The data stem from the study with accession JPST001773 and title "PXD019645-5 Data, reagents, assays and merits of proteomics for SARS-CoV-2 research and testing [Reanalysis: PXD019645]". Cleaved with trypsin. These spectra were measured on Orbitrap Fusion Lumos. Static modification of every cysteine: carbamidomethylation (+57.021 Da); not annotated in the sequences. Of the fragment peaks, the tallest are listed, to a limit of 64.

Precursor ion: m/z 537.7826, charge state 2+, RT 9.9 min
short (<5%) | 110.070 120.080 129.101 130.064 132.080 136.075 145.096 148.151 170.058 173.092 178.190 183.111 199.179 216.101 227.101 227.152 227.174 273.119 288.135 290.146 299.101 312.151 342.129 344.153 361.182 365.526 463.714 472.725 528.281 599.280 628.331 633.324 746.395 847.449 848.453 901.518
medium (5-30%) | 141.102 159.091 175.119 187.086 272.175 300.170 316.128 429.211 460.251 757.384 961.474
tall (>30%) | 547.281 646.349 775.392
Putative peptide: LWEVSVADR
Confidence in the match: confident
Molecular formula: C48H75N13O15 | Calculated mass: 1073.5506 Da | Error: +0.1 ppm | Explained intensity: 76% | Order taken from the database: none
Fragment assignments:
775.392: y7
646.349: y6
547.281: y5
272.175: a2
300.170: b2
961.474: y8
175.119: y1
757.384: y7-H2O
429.211: b3
159.091: immonium W
460.251: y4
316.128: WE internal
361.182: y3
344.153: y3-NH3
472.725: y8-NH3++
528.281: b4
273.119: y2-NH3
290.146: y2
288.135: WE-CO internal